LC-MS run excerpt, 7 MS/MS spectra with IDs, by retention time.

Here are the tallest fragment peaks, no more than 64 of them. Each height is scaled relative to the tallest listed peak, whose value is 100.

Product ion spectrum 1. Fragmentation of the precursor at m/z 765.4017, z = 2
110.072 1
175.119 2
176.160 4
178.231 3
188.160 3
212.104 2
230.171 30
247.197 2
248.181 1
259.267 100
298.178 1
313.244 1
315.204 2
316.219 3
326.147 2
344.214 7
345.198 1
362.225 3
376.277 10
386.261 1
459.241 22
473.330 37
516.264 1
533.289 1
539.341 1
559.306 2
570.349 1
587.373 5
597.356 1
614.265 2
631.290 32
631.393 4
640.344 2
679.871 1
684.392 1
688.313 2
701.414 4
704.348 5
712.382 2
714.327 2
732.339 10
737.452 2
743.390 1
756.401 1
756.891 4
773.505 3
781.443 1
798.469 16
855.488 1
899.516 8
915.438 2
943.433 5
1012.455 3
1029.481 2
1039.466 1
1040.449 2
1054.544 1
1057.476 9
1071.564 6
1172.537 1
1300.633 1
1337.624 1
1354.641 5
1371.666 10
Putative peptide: (tmt)-NN(deam)GDTPNNPK(tmt)
Estimated confidence: 98%
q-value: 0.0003
Observed mass: 1528.789 Da
Explained peaks: 376.28 [y(1) +K(tmt)]; 473.33 [y(2) +P]; 587.37 [y(3) +N]; 701.41 [y(4) +N]; 798.47 [y(5) +P]; 899.52 [y(6) +T]; 1071.56 [y(8) +GD]; 344.21 [b(1) +(tmt)-N]; 459.24 [b(2) +N(deam)]; 516.26 [b(3) +G]; 631.29 [b(4) +D]; 732.34 [b(5) +T]; 943.43 [b(7) +PN]; 1057.48 [b(8) +N]; 570.35 [y(3)-17]; 684.39 [y(4)-17]; 781.44 [y(5)-17]; 1054.54 [y(8)-17]; 614.27 [b(4)-17]; 714.33 [b(5)-18]; 1039.47 [b(8)-18]; 1040.45 [b(8)-17]; 316.22 [a(1)]; 704.35 [a(5)]; 915.44 [a(7)]; 1029.48 [a(8)]; 756.40 [precursor-18^2]; 756.89 [precursor-17^2]; 212.10 [int PN]; 326.15 [int PNN]; 230.17 [cleaved tag]

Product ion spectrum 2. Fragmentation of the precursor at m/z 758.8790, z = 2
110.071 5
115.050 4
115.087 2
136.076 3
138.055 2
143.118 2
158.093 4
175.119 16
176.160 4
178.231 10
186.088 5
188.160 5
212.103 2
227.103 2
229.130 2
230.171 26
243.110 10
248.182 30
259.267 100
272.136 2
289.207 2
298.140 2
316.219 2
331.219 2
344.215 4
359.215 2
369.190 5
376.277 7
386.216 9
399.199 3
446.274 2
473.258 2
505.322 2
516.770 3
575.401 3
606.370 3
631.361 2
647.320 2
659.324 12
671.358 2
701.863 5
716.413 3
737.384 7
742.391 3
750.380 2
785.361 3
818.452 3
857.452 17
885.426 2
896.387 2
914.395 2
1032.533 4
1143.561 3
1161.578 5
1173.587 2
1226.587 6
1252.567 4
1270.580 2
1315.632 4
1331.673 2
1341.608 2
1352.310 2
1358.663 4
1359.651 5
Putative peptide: (tmt)-EGGADPEANSALR with an M+1 precursor
Estimated confidence: 90%
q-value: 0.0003
Observed mass: 1515.743 Da (M+1 peak)
Explained peaks: 175.12 [y(1) +R]; 446.27 [y(4) +SAL]; 631.36 [y(6) +AN]; 857.45 [y(8) +PE]; 359.22 [b(1) +(tmt)-E]; 473.26 [b(3) +GG]; 659.32 [b(5) +AD]; 885.43 [b(7) +PE]; 158.09 [y(1)-17]; 742.39 [y(7)-18]; 331.22 [a(1)]; 230.17 [cleaved tag]

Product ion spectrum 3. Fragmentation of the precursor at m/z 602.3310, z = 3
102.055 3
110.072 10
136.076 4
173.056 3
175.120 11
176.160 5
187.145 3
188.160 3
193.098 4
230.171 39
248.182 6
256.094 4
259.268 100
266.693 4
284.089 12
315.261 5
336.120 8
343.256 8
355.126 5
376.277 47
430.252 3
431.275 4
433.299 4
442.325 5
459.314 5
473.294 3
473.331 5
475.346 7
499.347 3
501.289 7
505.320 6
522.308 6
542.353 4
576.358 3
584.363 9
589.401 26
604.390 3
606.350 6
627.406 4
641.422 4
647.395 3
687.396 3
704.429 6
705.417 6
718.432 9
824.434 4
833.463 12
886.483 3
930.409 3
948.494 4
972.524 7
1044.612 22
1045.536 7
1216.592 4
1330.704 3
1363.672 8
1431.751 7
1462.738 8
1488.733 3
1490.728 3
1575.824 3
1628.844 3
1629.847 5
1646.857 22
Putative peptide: (tmt)-LVGQTEDEN(deam)GK(tmt)R
Estimated confidence: 99%
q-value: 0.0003
Observed mass: 1803.971 Da
Explained peaks: 175.12 [y(1) +R]; 266.69 [y(2)^2 +K(tmt)]; 589.40 [y(3) +G]; 704.43 [y(4) +N(deam)]; 833.46 [y(5) +E]; 948.49 [y(6) +D]; 1363.67 [y(10)]; 1462.74 [y(11) +V]; 343.26 [b(1) +(tmt)-L]; 442.33 [b(2) +V]; 499.35 [b(3) +G]; 627.41 [b(4) +Q]; 972.52 [b(7) +TED]; 1216.59 [b(9) +EN(deam)]; 687.40 [y(4)-17]; 315.26 [a(1)]; 102.06 [E immonium]; 230.17 [cleaved tag]

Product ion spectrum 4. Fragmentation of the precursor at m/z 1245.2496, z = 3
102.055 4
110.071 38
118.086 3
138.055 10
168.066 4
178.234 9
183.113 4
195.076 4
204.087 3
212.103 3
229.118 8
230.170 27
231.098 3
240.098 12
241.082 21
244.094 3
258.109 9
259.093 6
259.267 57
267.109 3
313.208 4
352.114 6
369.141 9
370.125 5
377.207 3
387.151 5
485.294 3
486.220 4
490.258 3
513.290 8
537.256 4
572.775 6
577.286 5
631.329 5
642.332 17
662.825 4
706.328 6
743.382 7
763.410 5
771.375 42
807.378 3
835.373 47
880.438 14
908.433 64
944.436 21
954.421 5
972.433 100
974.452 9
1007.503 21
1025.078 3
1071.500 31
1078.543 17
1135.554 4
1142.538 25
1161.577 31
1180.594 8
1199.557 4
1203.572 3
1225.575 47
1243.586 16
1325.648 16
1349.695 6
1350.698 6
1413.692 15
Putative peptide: (tmt)-M(ox)AEEEHVATVALVEK(tmt)NEEDENEEEQEEV with an M+1 precursor
Estimated confidence: 85%
Could also be: something else [15%]
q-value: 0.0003
Observed mass: 3732.727 Da (M+1 peak)
Explained peaks: 118.09 [y(1) +V]; 377.21 [b(1) +(tmt)-M(ox)]; 577.29 [b(3) +AE]; 706.33 [b(4) +E]; 835.37 [b(5) +E]; 972.43 [b(6) +H]; 1071.50 [b(7) +V]; 1142.54 [b(8) +A]; 1243.59 [b(9) +T]; 1413.69 [b(11) +VA]; 229.12 [y(2)-18]; 486.22 [y(4)-18]; 513.29 [b(3)-64]; 642.33 [b(4)-64]; 771.38 [b(5)-64]; 908.43 [b(6)-64]; 954.42 [b(6)-18]; 1007.50 [b(7)-64]; 1078.54 [b(8)-64]; 1225.58 [b(9)-18]; 662.83 [b(10)-18^2]; 1349.70 [b(11)-64]; 807.38 [a(5)]; 944.44 [a(6)]; 369.14 [int EEQ-18]; 387.15 [int EEQ]; 102.06 [E immonium]; 110.07 [H immonium]; 230.17 [cleaved tag]; 1350.70 [b(11)-64 M+1]

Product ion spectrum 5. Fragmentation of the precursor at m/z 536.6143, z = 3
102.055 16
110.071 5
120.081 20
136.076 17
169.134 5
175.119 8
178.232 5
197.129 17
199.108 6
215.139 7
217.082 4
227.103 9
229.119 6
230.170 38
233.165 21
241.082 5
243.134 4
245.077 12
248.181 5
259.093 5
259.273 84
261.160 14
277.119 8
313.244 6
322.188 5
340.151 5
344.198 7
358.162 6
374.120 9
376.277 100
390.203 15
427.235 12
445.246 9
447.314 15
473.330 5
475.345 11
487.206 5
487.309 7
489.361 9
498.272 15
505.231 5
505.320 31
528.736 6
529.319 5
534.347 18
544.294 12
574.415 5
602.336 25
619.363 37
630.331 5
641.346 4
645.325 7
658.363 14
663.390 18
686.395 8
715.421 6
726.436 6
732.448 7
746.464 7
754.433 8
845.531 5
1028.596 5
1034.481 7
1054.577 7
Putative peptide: LFEIDEELNEK(tmt)
Estimated confidence: 99%
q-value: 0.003
Observed mass: 1606.821 Da
Explained peaks: 376.28 [y(1) +K(tmt)]; 505.32 [y(2) +E]; 619.36 [y(3) +N]; 732.45 [y(4) +L]; 261.16 [b(2) +LF]; 390.20 [b(3) +E]; 487.31 [y(2)-18]; 602.34 [y(3)-17]; 715.42 [y(4)-17]; 233.17 [a(2)]; 340.15 [int EID-18]; 358.16 [int EID]; 374.12 [int DEE]; 487.21 [int EIDE]; 505.23 [int FEID]; 102.06 [E immonium]; 120.08 [F immonium]; 230.17 [cleaved tag]

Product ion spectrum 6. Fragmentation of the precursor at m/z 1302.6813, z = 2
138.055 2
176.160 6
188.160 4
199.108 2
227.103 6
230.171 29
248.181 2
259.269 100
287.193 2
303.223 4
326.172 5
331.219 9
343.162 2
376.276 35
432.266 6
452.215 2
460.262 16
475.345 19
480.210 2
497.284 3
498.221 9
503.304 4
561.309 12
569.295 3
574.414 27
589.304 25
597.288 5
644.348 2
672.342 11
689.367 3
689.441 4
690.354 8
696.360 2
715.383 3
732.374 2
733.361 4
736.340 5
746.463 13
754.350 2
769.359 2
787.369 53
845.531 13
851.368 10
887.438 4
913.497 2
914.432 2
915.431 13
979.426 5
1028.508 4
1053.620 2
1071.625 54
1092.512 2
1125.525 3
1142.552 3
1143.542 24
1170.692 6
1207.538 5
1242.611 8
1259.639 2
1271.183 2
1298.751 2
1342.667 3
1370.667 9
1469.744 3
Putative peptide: (tmt)-TEEM(ox)N(deam)QIDVQVPEVGDVVK(tmt)
Estimated confidence: 98%
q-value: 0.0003
Observed mass: 2603.348 Da
Explained peaks: 376.28 [y(1) +K(tmt)]; 475.35 [y(2) +V]; 574.41 [y(3) +V]; 689.44 [y(4) +D]; 746.46 [y(5) +G]; 845.53 [y(6) +V]; 1071.63 [y(8) +PE]; 1170.69 [y(9) +V]; 1298.75 [y(10) +Q]; 331.22 [b(1) +(tmt)-T]; 460.26 [b(2) +E]; 589.30 [b(3) +E]; 736.34 [b(4) +M(ox)]; 851.37 [b(5) +N(deam)]; 979.43 [b(6) +Q]; 1092.51 [b(7) +I]; 1207.54 [b(8) +D]; 1053.62 [y(8)-18]; 672.34 [b(4)-64]; 787.37 [b(5)-64]; 915.43 [b(6)-64]; 1028.51 [b(7)-64]; 1143.54 [b(8)-64]; 1242.61 [b(9)-64]; 1370.67 [b(10)-64]; 1469.74 [b(11)-64]; 303.22 [a(1)]; 432.27 [a(2)]; 561.31 [a(3)]; 199.11 [int PE-28]; 227.10 [int PE]; 326.17 [int VPE]; 343.16 [int DVQ]; 498.22 [int PEVGD]; 597.29 [int PEVGDV]; 230.17 [cleaved tag]

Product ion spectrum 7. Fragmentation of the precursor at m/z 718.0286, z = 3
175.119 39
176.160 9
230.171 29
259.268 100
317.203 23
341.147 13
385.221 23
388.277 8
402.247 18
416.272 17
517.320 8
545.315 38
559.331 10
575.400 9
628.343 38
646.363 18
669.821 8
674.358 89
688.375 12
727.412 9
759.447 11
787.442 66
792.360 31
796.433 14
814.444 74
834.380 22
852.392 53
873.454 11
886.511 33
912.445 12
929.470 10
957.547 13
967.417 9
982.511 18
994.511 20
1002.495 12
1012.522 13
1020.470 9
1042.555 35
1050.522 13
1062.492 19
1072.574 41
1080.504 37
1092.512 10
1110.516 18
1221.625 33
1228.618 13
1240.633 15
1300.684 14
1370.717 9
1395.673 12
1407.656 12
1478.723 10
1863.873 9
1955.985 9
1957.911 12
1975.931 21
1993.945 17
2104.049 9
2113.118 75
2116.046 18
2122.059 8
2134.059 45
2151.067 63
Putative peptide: (tmt)-SVEELVADLDSVPENIR, carrying a potassium ion in place of a proton (+37.956 Da) at an undetermined site
Estimated confidence: 90%
Observed mass: 2151.064 Da
Explained peaks: 175.12 [y(1) +R]; 402.25 [y(3) +NI]; 628.34 [y(5) +PE]; 727.41 [y(6) +V]; 814.44 [y(7) +S]; 1080.50 [y(9) +LD(k)]; 1478.72 [y(13)]; 317.20 [b(1) +(tmt)-S]; 416.27 [b(2) +V]; 545.32 [b(3) +E]; 674.36 [b(4) +E]; 787.44 [b(5) +L]; 886.51 [b(6) +V]; 957.55 [b(7) +A]; 1072.57 [b(8) +D]; 385.22 [y(3)-17]; 796.43 [y(7)-18]; 1062.49 [y(9)-18]; 1407.66 [b(11)-18]; 388.28 [a(2)]; 517.32 [a(3)]; 646.36 [a(4)]; 759.45 [a(5)]; 341.15 [int PEN]; 230.17 [cleaved tag]

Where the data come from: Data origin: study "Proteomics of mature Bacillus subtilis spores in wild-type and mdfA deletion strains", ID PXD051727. The material is from Bacillus subtilis PY79. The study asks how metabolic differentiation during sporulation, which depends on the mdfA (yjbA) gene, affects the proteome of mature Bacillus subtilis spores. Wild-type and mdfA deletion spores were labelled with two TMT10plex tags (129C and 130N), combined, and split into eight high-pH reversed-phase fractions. Conditions of this sample: strain: PY79; material: mature spores; extract: high pH reversed-phase peptide fraction; fraction: 1. Enzyme: trypsin. Instrument of acquisition: Orbitrap Fusion.